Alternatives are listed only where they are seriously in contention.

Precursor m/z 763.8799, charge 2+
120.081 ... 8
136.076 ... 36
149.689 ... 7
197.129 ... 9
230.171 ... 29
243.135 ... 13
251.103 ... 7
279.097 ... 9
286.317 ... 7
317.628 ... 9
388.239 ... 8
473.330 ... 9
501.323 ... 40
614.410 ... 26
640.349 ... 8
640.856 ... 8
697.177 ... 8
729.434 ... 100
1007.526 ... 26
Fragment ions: 388.239 -> b2 +[TMT6plex]-TG, 501.323 -> b3 +L, 614.410 -> b4 +I, 729.434 -> b5 +D, 1007.526 -> b7 +YD, 243.135 -> y2-18, 473.330 -> a3, 251.103 -> internal DY-28, 279.097 -> internal DY, 136.076 -> Imm-Y, 230.171 -> cleaved tag
Best match: [TMT6plex]-TGLIDYDQMEL
Probability: 99%
Mods: a TMT 6/10/11-plex tag on the N-terminus | Precursor error: -5.5 ppm | Share of listed intensity explained: 83% | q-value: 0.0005 | Source protein: glycine hydroxymethyltransferase (shmt2, A9LDD9) | Precursor neutral mass: 1525.745 Da | Order taken from the database: T1-G2, Y6-D7, Q8-L11

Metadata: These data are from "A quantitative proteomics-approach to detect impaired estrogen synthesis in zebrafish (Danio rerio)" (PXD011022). Organism(s): Danio rerio. Sample conditions: material: liver; time: 21 days exposure. Protein cleavage by trypsin. Measurements were performed with Q Exactive as the instrument.